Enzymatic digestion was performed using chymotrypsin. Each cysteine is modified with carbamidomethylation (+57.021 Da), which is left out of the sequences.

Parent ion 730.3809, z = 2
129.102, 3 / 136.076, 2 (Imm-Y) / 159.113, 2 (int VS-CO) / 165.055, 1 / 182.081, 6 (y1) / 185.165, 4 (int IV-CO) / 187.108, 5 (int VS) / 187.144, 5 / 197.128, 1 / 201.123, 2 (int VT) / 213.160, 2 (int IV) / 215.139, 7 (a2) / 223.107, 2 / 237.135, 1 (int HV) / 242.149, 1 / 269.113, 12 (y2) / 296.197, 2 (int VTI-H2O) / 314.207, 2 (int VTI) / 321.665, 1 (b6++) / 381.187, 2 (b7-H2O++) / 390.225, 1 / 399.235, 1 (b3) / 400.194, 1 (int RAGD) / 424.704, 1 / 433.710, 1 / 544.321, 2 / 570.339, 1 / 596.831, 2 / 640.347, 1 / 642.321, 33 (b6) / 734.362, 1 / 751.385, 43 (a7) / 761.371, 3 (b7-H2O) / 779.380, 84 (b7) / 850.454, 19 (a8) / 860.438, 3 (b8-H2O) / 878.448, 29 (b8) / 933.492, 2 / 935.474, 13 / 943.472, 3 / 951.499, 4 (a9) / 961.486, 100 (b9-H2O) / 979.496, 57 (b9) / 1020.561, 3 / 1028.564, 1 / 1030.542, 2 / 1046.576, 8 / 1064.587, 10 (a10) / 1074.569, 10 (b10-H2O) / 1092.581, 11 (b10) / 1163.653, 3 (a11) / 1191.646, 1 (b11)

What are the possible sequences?
IERAGDHVTIVSY 0.99

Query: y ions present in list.
y1 and y2.

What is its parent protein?
Pyruvate dehydrogenase E1 component subunit beta, mitochondrial (pdhb-1, O44451), residues 222 to 234.

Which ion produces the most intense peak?
It is b9-H2O at m/z 961.486: the first 9 residues (IERAGDHVT), charge 1+ after loss of water.

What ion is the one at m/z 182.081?
At m/z 182.081 the ion is y1, which denotes the last residue (Y), charge 1+.